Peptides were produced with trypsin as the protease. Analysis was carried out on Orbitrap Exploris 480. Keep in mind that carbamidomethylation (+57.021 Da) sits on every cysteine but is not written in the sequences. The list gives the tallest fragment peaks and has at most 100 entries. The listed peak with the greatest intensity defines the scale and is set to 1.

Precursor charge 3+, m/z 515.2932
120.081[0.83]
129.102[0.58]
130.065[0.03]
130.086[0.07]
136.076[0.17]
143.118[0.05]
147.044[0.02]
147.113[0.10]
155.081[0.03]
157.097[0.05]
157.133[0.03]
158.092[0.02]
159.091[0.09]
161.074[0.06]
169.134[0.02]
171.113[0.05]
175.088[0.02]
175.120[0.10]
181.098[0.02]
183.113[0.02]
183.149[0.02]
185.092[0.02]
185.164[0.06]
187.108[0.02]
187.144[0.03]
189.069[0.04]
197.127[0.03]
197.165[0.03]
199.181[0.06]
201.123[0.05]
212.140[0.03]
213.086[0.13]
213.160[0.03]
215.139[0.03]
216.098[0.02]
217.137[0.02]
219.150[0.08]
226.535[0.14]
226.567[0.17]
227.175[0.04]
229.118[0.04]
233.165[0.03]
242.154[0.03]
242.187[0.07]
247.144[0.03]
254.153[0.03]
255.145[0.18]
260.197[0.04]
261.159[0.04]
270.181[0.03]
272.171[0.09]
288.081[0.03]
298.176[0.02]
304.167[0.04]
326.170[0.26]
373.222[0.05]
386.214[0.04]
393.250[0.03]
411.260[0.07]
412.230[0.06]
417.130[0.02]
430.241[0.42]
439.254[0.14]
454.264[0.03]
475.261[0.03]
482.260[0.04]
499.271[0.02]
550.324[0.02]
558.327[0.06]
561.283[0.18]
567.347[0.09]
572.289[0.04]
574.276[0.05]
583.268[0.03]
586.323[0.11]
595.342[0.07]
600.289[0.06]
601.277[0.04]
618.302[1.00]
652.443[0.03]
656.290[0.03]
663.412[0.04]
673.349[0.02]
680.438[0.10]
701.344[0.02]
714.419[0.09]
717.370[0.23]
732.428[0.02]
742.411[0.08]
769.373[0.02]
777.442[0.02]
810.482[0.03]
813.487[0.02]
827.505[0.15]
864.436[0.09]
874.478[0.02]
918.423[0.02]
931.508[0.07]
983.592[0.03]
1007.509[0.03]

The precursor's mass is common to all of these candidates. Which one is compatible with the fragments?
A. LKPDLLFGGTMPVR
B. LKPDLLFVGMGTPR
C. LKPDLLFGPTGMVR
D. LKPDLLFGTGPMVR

Choice B, LKPDLLFVGMGTPR. Matched b and y ions by option: 8 for A, 15 for B, 8 for C and 8 for D.

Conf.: very strong, 98%
Assignments: immonium F 120.081; int. VG-CO 129.102; int. VG 157.097; y1-NH3 158.092; int. GM-CO 161.074; y1 175.120; int. PD-CO 185.092; int. GM 189.069; int. LL-CO 199.181; int. DL-CO 201.123; int. PD 213.086; int. FV-CO 219.150; int. LL 227.175; int. DL 229.118; int. LF-CO 233.165; b2 242.187; int. FV 247.144; y2-NH3 255.145; int. LF 261.159; y2 272.171; int. FVG 304.167; int. PDL 326.170; y3 373.222; y4-H2O 412.230; y4 430.241; int. PDLL 439.254; b4 454.264; b5-NH3 550.324; y5 561.283; b5 567.347; b11 2+ 586.323; y6-H2O 600.289; y6-NH3 601.277; y6 618.302; a6 652.443; b6-NH3 663.412; b6 680.438; y7 717.370; b7-NH3 810.482; b7 827.505; y8 864.436; b9 983.592